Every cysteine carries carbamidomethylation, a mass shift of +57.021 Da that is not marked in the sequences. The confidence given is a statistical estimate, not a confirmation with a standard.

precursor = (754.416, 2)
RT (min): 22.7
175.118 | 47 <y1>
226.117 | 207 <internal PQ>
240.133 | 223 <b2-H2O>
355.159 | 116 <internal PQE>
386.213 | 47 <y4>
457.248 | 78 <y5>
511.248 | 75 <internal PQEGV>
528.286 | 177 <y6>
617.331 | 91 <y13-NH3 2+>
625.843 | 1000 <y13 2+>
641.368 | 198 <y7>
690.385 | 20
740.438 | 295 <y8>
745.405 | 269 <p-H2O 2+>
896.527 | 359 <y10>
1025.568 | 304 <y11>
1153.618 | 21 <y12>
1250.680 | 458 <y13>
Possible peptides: {"EKPQEGVVIAAGPGR": "confident, 99%"}
Chemical formula: C65H110N20O21
Bonds covered: 10 of 14
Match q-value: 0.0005
Measured neutral mass: 1506.817 Da
Order taken from the database: E1-K2, G6-V7, G12-G14

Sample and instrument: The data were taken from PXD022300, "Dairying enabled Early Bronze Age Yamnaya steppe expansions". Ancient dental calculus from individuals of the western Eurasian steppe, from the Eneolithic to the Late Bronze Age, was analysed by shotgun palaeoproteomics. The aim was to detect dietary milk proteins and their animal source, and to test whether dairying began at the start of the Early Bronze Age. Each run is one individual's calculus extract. Conditions of this sample: organism: Homo sapiens; material: dental calculus (ancient). Protease for the digest: trypsin. Acquisition instrument: Q Exactive HF.